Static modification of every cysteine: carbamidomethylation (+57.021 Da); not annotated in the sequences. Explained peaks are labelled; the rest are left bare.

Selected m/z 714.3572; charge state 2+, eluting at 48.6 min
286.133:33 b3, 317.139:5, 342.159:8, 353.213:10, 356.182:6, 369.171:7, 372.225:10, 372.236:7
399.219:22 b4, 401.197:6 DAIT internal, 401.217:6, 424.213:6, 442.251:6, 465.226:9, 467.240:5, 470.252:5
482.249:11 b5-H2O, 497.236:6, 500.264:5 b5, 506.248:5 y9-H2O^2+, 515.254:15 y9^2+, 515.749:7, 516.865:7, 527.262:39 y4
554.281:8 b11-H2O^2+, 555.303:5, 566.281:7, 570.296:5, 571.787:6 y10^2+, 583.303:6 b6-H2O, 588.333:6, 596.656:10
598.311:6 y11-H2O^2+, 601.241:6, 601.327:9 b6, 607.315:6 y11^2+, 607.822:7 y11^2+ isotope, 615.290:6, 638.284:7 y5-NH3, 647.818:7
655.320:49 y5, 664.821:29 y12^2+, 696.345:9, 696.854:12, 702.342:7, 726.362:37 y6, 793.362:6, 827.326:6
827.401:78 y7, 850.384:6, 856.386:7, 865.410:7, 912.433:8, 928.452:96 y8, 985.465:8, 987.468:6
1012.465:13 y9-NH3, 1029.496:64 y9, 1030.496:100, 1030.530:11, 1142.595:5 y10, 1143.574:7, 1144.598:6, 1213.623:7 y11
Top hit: VDAITTTAQSHQR
Match confidence: 0.99
Formula: C58H98N20O22
Calculated monoisotopic mass: 1426.7165 Da
Precursor mass error: -11.6 ppm
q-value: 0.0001
Residues whose order the peaks leave open: S10-R13

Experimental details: Recorded for this sample: organism: Macaca fascicularis; material: sperm. Enzyme used for proteolysis: trypsin. For these measurements the instrument was timsTOF Pro.